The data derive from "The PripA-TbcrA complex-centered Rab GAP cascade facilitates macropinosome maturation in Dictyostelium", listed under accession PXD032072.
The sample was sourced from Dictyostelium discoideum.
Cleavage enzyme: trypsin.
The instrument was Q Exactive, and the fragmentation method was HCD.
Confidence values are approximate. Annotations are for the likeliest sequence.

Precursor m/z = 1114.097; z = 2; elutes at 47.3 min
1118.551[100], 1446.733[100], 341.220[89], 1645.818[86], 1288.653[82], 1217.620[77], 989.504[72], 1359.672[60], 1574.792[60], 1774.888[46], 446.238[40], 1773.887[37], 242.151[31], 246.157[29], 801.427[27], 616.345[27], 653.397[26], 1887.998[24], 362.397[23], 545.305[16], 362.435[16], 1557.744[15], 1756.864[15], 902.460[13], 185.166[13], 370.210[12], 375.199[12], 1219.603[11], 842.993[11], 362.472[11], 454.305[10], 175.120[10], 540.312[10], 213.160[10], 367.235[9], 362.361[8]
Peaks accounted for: 175.120 is y1 +R, 246.157 is y2 +A, 375.199 is y3 +E, 446.238 is y4 +A, 545.305 is y5 +V, 616.345 is y6 +A, 801.427 is y8 +GQ, 902.460 is y9 +T, 989.504 is y10 +S, 1118.551 is y11 +E, 1217.620 is y12 +V, 1288.653 is y13 +A, 1359.672 is y14 +A, 1446.733 is y15 +S, 1574.792 is y16 +Q, 1645.818 is y17 +A, 1773.887 is y18 +Q, 213.160 is b2 +LV, 341.220 is b3 +Q, 454.305 is b4 +L, 653.397 is b6 +QA, 1557.744 is y16-NH3, 1756.864 is y18-NH3, 185.166 is a2, 242.151 is int(QL), 370.210 is int(QLQ), 1774.888 is y18 M+1
Interpretation: LVQLQAQSAAVESTGQAVAEAR - 99%
Monoisotopic mass: 2226.1604 Da
Intensity explained: 90%
Bond coverage: 19 of 21
Source protein: Major vault protein beta (mvpB, P54659)
Location: 692-713
Measured neutral mass: 2226.179 Da